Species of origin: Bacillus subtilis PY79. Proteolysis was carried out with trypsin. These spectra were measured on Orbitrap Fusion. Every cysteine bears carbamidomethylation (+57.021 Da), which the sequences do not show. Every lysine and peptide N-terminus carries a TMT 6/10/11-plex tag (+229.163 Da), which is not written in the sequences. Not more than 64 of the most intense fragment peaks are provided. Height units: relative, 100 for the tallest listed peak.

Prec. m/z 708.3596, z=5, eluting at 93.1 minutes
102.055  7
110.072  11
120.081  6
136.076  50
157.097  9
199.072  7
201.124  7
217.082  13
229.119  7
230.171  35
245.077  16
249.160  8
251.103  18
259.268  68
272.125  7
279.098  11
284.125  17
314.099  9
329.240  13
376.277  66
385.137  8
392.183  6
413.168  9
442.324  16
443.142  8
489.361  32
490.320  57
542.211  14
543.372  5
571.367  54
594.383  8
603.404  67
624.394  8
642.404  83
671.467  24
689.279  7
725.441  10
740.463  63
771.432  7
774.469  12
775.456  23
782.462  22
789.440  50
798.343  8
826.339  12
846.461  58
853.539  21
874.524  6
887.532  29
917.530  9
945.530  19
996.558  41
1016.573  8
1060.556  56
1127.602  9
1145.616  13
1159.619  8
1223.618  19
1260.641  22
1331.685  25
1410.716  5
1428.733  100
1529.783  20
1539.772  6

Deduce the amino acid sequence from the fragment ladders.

From precursor m/z 708.3596 and charge 5+, the neutral mass comes to 3536.762 Da.

The y series is read from the C-terminus and starts from water plus a proton (19.018):
y1 376.277: +357.259 = K(+229.16)
y2 490.320: +114.043 = N
y3 603.404: +113.084 = L/I
y4 740.463: +137.059 = H
y5 887.532: +147.069 = F
y6 1016.573: +129.041 = E
y7 1145.616: +129.043 = E
y8 1260.641: +115.025 = D
y9 1331.685: +71.044 = A
y10 1428.733: +97.048 = P
y11 1529.783: +101.050 = T
Going from the last y ion to the whole peptide (MH+): 2007.99 = a gap that this step does not resolve

Reading from the N-terminal end, the b series starts at a proton (1.007):
b1 329.240: +328.233 = V with the terminal +229.16
b2 442.324: +113.084 = L/I
b3 571.367: +129.043 = E
b4 642.404: +71.037 = A
b5 789.440: +147.036 = M(+15.99)
b6 846.461: +57.021 = G
b7 945.530: +99.069 = V
b8 1060.556: +115.026 = D
b9 1223.618: +163.062 = Y

Given the precursor mass, the b ion at 1223.618 and the y ion at 1529.783 break bonds that are 785.38 apart: a gap that this step does not resolve

Result: VLEAM[Oxidation]GVDY{785.38}TPADEEFHLNK, incomplete where a mass is shown. L = Leu or Ile.

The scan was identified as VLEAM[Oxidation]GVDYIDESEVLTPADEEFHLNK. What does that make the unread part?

785.38: IDESEVL, 785.381 by calculation
The peptide's calculated mass is 3536.764 Da.

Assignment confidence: 99%
Fragment matches:
y1: 376.277
y2: 490.320
y3: 603.404
y4: 740.463
y5: 887.532
y6: 1016.573
y7: 1145.616
y8: 1260.641
y9: 1331.685
y10: 1428.733
y11: 1529.783
b1: 329.240
b2: 442.324
b3: 571.367
b4: 642.404
b5: 789.440
b6: 846.461
b7: 945.530
b8: 1060.556
b9: 1223.618
y7-H2O: 1127.602
y10-H2O: 1410.716
b4-H2O: 624.394
b5-CH4SO: 725.441
b5-H2O: 771.432
b6-CH4SO: 782.462
b8-CH4SO: 996.558
b9-CH4SO: 1159.619
a3: 543.372
a7: 917.530
GV internal: 157.097
ES-H2O internal: 199.072
ID-CO internal: 201.124
ES internal: 217.082
ID internal: 229.119
DE internal: 245.077
DY-CO internal: 251.103
GVD internal: 272.125
DY internal: 279.098
PAD internal: 284.125
DYI internal: 392.183
PADE internal: 413.168
PADEE internal: 542.211
PADEEF internal: 689.279
imm(E): 102.055
imm(H): 110.072
imm(F): 120.081
imm(Y): 136.076
intact tag: 230.171